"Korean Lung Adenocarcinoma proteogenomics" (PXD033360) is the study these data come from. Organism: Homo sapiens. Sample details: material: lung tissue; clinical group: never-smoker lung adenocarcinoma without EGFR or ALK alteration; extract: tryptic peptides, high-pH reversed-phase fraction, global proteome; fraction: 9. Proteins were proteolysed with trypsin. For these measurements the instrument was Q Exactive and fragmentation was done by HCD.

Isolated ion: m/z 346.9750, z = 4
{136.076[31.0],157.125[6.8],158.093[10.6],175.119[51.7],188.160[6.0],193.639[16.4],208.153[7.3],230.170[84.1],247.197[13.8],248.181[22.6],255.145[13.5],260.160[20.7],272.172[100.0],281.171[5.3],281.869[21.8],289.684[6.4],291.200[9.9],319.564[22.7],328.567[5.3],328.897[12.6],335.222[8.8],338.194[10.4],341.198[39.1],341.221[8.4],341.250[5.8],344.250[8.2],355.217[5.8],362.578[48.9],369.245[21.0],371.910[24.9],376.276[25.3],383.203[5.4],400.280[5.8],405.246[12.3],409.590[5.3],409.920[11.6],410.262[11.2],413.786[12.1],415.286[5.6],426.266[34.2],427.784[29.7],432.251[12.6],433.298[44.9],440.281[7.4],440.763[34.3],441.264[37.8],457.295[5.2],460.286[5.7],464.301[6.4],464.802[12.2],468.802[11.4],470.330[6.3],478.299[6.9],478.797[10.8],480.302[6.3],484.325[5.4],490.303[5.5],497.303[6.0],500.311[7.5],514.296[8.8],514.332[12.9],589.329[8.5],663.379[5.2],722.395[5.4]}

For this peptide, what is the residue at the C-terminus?
Arginine (R).

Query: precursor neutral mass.
The m/z less the proton mass (1.00728), all multiplied by 4, is 1383.871 Da.

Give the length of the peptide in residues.
It has 8 residues.

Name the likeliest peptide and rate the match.
#1 (tmt)-RAGK(tmt)LEPR (confident)

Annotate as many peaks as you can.
y1-NH3 = 158.093; y1 = 175.119; b1++ = 193.639; whole tag = 230.170; y2-NH3 = 255.145; y2 = 272.172; b4+++ = 291.200; b5+++ = 328.897; b6+++ = 371.910; y3-H2O = 383.203; b4-NH3++ = 427.784; b2-NH3 = 440.281; b5-NH3++ = 484.325; b3-NH3 = 497.303; y7++ = 500.311; y4 = 514.296; b3 = 514.332

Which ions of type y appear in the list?
y1, y2, y4 and y7.